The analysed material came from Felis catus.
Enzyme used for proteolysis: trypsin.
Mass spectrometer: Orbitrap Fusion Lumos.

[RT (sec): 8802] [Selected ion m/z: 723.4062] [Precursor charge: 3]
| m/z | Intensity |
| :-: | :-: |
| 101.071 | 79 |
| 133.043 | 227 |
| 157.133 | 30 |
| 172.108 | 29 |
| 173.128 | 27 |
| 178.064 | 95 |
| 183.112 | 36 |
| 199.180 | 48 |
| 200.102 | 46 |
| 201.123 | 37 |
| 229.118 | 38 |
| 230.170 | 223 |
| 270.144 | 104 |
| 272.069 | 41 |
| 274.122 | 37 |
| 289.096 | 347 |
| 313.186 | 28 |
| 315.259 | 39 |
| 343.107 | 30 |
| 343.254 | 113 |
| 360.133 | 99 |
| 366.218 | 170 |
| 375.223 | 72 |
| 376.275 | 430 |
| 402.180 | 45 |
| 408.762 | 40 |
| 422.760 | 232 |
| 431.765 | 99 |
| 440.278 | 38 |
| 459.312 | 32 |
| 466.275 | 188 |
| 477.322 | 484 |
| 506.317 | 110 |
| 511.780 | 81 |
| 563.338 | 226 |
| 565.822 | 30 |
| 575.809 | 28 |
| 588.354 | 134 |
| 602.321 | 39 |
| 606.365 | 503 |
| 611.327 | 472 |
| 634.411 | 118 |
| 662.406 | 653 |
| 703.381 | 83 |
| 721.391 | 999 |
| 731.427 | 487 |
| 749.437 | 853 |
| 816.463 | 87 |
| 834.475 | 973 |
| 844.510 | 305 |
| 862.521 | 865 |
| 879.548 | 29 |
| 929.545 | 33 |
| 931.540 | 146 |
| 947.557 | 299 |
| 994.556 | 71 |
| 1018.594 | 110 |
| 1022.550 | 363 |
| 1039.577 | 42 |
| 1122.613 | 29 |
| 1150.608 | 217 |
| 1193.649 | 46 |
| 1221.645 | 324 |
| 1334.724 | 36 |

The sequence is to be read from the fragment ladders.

The precursor's neutral mass is 2167.197 Da, given m/z 723.4062 and charge 3+.

y ladder, read from the C-terminal end, beginning with water plus a proton (19.018):
y1 376.275: +357.257 = K(+229.16)
y2 477.322: +101.047 = T
y3 606.365: +129.043 = E
y4 721.391: +115.026 = D
y5 834.475: +113.084 = L/I
y6 947.557: +113.082 = L/I
y7 1018.594: +71.037 = A
Going from the last y ion to the whole peptide (MH+): 1149.61 = a gap, left open

b fragments, read from the N-terminus, starting with one proton (1.007):
b1 343.254: +342.247 = L/I with the terminal +229.16
b2 506.317: +163.063 = Y
b3 563.338: +57.021 = G
b4 662.406: +99.068 = V
b5 749.437: +87.031 = S
b6 862.521: +113.084 = L/I
b7 1022.550: +160.029 = C(+57.02)
b8 1150.608: +128.058 = Q
b9 1221.645: +71.037 = A
b10 1334.724: +113.079 = L/I

The peptide matched here is [TMT6plex]-LYGVSLC[Carbamidomethyl]QAILDETK[TMT6plex]; its mass is calculated as 2167.196 Da. Caveat: nothing in these steps tells L from I.

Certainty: 99%
Fragment annotation: 101.071 -> immonium Q; 133.043 -> immonium C(cam); 172.108 -> int QA-CO; 173.128 -> int SL-CO; 183.112 -> int SL-H2O; 200.102 -> int QA; 201.123 -> int SL; 229.118 -> int LD; 230.170 -> whole tag; 274.122 -> int LC[Carbamidomethyl]; 289.096 -> int C[Carbamidomethyl]Q; 313.186 -> int QAI; 315.259 -> a1; 343.254 -> b1; 360.133 -> int C[Carbamidomethyl]QA; 376.275 -> y1; 402.180 -> int LC[Carbamidomethyl]Q; 459.312 -> y2-H2O; 477.322 -> y2; 506.317 -> b2; 563.338 -> b3; 588.354 -> y3-H2O; 606.365 -> y3; 634.411 -> a4; 662.406 -> b4; 703.381 -> y4-H2O; 721.391 -> y4; 731.427 -> b5-H2O; 749.437 -> b5; 816.463 -> y5-H2O; 834.475 -> y5; 844.510 -> b6-H2O; 862.521 -> b6; 929.545 -> y6-H2O; 947.557 -> y6; 994.556 -> a7; 1018.594 -> y7; 1022.550 -> b7; 1122.613 -> a8; 1150.608 -> b8; 1193.649 -> a9; 1221.645 -> b9; 1334.724 -> b10